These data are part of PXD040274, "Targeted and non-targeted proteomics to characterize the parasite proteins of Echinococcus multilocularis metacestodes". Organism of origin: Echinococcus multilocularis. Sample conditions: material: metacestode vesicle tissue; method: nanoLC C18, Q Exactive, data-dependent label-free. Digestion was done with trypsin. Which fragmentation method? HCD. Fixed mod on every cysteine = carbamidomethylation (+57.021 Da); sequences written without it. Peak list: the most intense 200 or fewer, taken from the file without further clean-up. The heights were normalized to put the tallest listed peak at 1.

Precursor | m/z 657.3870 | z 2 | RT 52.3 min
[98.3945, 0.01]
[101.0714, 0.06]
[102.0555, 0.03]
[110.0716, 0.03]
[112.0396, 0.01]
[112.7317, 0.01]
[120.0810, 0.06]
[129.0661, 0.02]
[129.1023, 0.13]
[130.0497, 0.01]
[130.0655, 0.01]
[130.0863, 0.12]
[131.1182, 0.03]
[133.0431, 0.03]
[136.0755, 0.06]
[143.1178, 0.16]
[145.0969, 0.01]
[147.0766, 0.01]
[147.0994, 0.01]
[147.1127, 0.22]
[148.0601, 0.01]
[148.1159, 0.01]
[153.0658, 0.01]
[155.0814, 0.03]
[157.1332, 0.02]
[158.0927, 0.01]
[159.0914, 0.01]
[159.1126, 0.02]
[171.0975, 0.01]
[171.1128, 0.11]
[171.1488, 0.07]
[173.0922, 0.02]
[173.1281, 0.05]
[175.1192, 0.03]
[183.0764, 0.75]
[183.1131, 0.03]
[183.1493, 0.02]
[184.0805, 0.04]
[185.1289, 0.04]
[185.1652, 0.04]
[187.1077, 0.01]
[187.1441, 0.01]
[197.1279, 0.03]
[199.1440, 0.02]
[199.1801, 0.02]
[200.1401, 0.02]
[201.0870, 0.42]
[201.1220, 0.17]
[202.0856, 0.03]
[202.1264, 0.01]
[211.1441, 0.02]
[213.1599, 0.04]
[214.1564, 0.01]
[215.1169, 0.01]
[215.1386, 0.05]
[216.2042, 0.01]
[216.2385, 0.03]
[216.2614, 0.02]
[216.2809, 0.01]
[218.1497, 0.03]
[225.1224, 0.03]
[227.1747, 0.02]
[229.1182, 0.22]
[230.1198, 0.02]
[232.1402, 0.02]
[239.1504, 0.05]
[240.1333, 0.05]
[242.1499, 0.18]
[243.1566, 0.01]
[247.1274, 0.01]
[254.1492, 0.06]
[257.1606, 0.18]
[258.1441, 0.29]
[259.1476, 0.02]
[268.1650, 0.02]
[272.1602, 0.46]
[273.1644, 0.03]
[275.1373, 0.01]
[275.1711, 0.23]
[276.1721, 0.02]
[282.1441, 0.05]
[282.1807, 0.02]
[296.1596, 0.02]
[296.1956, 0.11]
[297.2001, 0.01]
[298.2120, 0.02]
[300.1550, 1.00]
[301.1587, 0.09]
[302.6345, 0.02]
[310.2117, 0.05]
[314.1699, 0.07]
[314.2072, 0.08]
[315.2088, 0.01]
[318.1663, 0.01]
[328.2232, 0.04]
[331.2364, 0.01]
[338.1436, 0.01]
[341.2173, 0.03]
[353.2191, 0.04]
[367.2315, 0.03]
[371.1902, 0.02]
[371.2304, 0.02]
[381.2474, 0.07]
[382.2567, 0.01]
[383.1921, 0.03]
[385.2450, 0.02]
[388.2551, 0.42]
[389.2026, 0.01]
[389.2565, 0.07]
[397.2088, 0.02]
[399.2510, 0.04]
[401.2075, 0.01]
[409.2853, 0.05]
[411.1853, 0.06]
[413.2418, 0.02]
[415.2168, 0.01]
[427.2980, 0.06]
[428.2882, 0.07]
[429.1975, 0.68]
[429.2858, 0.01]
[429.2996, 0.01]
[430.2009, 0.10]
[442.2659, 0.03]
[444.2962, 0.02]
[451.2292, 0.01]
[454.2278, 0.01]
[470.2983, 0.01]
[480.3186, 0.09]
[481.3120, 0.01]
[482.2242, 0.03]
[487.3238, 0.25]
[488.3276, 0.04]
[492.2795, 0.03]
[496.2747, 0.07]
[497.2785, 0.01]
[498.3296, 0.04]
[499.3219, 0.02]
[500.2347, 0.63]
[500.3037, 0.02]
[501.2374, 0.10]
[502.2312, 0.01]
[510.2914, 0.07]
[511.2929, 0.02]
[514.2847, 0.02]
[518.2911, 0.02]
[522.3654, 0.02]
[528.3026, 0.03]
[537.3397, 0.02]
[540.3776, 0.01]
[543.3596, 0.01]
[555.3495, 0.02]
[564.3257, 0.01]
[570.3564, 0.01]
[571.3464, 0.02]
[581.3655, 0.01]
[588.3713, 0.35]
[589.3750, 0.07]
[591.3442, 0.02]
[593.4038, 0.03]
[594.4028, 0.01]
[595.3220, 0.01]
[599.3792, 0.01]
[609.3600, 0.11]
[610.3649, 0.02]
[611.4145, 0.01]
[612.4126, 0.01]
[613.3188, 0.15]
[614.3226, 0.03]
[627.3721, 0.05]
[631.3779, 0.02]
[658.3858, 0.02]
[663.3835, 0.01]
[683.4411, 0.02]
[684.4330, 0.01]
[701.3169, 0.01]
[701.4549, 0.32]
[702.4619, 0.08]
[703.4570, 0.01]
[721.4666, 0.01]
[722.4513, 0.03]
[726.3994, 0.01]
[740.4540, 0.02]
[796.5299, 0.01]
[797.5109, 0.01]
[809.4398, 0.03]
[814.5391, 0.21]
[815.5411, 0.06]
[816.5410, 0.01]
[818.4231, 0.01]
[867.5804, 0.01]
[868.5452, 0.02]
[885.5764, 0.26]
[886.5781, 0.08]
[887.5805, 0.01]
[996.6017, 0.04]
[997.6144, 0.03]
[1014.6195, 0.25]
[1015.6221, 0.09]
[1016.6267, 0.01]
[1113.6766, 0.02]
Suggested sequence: [Acetyl]-SAVEALLTVLQK (99%)
Mods: acetylation on the N-terminus
Formula: C59H104N14O19
Monoisotopic mass: 1312.7602 Da
Mass error: -0.6 ppm
Backbone bonds with an ion: 11 of 11
Protein match: Importin subunit beta 1 (EmuJ_000807600, A0A068Y6U9)
Precursor neutral mass: 1312.759 Da
Residues the ladder does not order: none
Peak identities: 300.1550 is b3, 183.0764 is b2-H2O, 429.1975 is b4, 500.2347 is b5, 272.1602 is a3, 201.0870 is b2, 388.2551 is y3, 588.3713 is y5, 701.4549 is y6, 258.1441 is y2-NH3, 885.5764 is y8, 1014.6195 is y9, 487.3238 is y4, 275.1711 is y2, 147.1127 is y1, 229.1182 is internal VE, 814.5391 is y7, 257.1606 is y2-H2O, 242.1499 is internal LQ, 201.1220 is internal TV, 143.1178 is internal AV-CO, 613.3188 is b6, 129.1023 is y1-H2O, 130.0863 is y1-NH3, 171.1128 is internal AV, 296.1956 is internal LTV-H2O, 501.2374 is b5 isotope, 430.2009 is b4 isotope, 1015.6221 is y9 isotope, 301.1587 is b3 isotope, 314.2072 is internal LTV, 886.5781 is y8 isotope, 702.4619 is y6 isotope, 589.3750 is y5 isotope, 389.2565 is y3 isotope, 314.1699 is internal EAL, 101.0714 is Q immonium, 815.5411 is y7 isotope, 411.1853 is b4-H2O, 282.1441 is b3-H2O, 310.2117 is internal LLT-H2O, 173.1281 is internal TV-CO, 215.1386 is internal LT, 996.6017 is y9-H2O, 488.3276 is y4 isotope, 213.1599 is internal VL, 328.2232 is internal LLT, 185.1289 is internal AL, 185.1652 is internal VL-CO, 184.0805 is b2-H2O isotope, 809.4398 is b8-H2O, 273.1644 is a3 isotope, 341.2173 is internal VLQ, 442.2659 is internal TVLQ, 183.1131 is internal TV-H2O, 102.0555 is a1, 614.3226 is b6 isotope, 197.1279 is internal LT-H2O, 482.2242 is b5-H2O, 199.1801 is internal LL-CO, 868.5452 is y8-NH3, 157.1332 is internal AL-CO, 298.2120 is internal ALL, 227.1747 is internal LL, 371.1902 is internal AVEA, 371.2304 is y3-NH3, 683.4411 is y6-H2O, 173.0922 is a2, 259.1476 is y2-NH3 isotope, 276.1721 is y2 isotope, 413.2418 is internal VEAL, 230.1198 is internal VE isotope, 571.3464 is y5-NH3, 1113.6766 is y10, 296.1596 is internal EAL-H2O, 187.1441 is internal LT-CO, 297.2001 is internal LTV-H2O isotope, 797.5109 is y7-NH3, 684.4330 is y6-NH3, 887.5805 is y8 2nd isotope, 726.3994 is b7, 1016.6267 is y9 2nd isotope, 130.0497 is b1, 148.1159 is y1 isotope, 816.5410 is y7 2nd isotope, 470.2983 is y4-NH3, 796.5299 is y7-H2O, 214.1564 is internal LQ-CO, 315.2088 is internal LTV isotope, 570.3564 is y5-H2O, 202.1264 is internal TV isotope
Probable second peptide in the scan: EAHILVTATGCCDVIVGR (3+, m/z 657.67): 175.1192 is y1, 232.1402 is y2, 338.1436 is b3, 444.2962 is y4, 451.2292 is b4, 543.3596 is y5, 658.3858 is y6, 663.3835 is b6, 818.4231 is y7